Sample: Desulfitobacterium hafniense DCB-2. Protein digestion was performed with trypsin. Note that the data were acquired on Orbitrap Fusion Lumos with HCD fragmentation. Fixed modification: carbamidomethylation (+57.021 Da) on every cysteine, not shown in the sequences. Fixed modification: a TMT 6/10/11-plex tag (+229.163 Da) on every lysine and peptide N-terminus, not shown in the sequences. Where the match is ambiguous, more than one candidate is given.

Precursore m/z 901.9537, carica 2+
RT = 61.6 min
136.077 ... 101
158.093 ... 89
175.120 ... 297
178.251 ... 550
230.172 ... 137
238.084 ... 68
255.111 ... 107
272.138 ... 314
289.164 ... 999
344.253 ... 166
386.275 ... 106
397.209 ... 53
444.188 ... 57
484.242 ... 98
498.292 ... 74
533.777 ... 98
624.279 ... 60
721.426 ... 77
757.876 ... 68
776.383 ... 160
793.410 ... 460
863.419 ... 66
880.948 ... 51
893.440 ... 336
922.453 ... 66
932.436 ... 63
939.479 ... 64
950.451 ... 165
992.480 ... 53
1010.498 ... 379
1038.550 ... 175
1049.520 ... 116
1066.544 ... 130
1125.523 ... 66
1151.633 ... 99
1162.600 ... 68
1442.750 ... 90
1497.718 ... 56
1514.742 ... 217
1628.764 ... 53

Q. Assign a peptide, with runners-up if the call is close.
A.
* REYDSSVIYGDNR (almost certain, 99%)

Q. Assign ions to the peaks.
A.
| m/z | ion |
|---|---|
| 136.077 | immonium Y |
| 158.093 | y1-NH3 |
| 175.120 | y1 |
| 230.172 | cleaved tag |
| 272.138 | y2-NH3 |
| 289.164 | y2 |
| 386.275 | b1 |
| 444.188 | y4-NH3 |
| 484.242 | b6 2+ |
| 498.292 | b2-NH3 |
| 533.777 | b7 2+ |
| 624.279 | y5 |
| 757.876 | b11 2+ |
| 776.383 | b4-NH3 |
| 793.410 | b4 |
| 863.419 | b5-NH3 |
| 893.440 | prec-NH3 2+ |
| 950.451 | b6-NH3 |
| 992.480 | y9-H2O |
| 1010.498 | y9 |
| 1038.550 | a7 |
| 1049.520 | b7-NH3 |
| 1066.544 | b7 |
| 1125.523 | y10 |
| 1162.600 | b8-NH3 |
| 1497.718 | b11-NH3 |
| 1514.742 | b11 |

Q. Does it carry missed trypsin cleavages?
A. 1, C-terminal to R1.

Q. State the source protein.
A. NAD-dependent epimerase/dehydratase (Dhaf_4463, B8FVR4), residues 261 to 273.

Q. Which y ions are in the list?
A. y1, y2, y5, y9 and y10.